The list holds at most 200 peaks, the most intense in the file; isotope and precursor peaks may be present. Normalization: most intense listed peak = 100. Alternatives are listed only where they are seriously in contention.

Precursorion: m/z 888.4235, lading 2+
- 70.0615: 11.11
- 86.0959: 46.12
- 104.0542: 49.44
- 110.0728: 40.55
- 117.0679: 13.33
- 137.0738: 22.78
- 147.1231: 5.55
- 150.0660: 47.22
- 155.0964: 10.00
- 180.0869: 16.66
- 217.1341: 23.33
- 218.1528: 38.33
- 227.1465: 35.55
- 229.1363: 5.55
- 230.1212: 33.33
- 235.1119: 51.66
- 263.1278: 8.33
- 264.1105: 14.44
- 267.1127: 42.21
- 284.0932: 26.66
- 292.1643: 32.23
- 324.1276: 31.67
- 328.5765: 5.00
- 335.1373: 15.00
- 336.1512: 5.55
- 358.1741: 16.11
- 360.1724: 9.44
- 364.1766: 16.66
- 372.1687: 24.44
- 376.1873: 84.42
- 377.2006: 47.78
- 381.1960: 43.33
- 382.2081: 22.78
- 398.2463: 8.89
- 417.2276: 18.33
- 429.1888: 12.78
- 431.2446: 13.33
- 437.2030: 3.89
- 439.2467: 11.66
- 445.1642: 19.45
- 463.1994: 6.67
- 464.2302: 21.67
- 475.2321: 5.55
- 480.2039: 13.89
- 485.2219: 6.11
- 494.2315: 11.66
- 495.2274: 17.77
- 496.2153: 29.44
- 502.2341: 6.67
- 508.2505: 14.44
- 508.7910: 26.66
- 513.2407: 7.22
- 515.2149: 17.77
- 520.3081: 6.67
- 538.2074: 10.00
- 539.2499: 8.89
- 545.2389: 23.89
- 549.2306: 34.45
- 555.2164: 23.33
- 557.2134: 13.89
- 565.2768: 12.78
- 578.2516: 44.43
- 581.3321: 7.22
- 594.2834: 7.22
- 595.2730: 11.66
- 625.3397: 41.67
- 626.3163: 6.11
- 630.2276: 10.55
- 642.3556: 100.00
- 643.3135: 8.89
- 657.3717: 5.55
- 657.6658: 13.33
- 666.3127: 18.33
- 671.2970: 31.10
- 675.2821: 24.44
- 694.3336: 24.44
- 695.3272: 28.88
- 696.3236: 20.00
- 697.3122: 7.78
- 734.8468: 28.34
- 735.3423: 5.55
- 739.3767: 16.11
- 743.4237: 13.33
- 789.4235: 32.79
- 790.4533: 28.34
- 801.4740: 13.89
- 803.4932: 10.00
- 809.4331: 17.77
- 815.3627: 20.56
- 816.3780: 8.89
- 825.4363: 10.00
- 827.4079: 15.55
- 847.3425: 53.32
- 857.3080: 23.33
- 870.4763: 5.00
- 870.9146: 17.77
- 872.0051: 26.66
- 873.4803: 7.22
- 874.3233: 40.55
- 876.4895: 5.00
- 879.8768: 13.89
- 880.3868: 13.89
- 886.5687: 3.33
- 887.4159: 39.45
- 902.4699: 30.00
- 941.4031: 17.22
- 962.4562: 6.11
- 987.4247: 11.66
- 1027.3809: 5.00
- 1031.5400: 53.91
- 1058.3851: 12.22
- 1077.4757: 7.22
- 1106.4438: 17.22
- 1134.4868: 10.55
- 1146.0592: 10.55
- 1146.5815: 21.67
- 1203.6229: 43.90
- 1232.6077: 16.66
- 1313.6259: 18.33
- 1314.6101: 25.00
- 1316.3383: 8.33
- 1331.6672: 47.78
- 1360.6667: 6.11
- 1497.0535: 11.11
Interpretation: GSYHQGDEIFPEQLR (very strong)
Modified residues: none | Chemical formula: C78H114N22O26 | Monoisotopic mass: 1774.8275 Da | Matched intensity: 29% | Bonds covered: 9 of 14 | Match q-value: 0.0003 | Species: Apis mellifera
Assigned peaks: 642.3556 y5 | 789.4235 y6 | 1031.5400 y8 | 1146.5815 y9 | 1203.6229 y10 | 1331.6672 y11 | 666.3127 y11++ | 734.8468 y12++ | 816.3780 y13++ | 874.3233 b8 | 987.4247 b9 | 494.2315 b9++ | 1134.4868 b10 | 398.2463 y3-H2O | 625.3397 y5-NH3 | 565.2768 y9-NH3++ | 1313.6259 y11-H2O | 1314.6101 y11-NH3 | 555.2164 b5-H2O | 857.3080 b8-NH3 | 485.2219 b9-H2O++ | 117.0679 a2 | 879.8768 p-NH3++ | 429.1888 YHQ internal | 502.2341 FPEQ internal | 86.0959 imm L/I | 110.0728 imm H | 735.3423 y12++ 13C | 880.3868 p-NH3++ 13C

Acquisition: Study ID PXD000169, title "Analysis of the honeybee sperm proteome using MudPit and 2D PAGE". Sample from Apis mellifera. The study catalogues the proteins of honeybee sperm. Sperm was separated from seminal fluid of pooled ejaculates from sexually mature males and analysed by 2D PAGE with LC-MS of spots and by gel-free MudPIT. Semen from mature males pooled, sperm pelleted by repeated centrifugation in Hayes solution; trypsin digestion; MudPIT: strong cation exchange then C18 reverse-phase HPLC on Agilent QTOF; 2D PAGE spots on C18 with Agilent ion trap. The sample: material: sperm; time: adult male, 2-3 weeks after emergence; method: MudPIT, strong cation exchange then C18, Agilent QTOF. Protease for the digest: trypsin.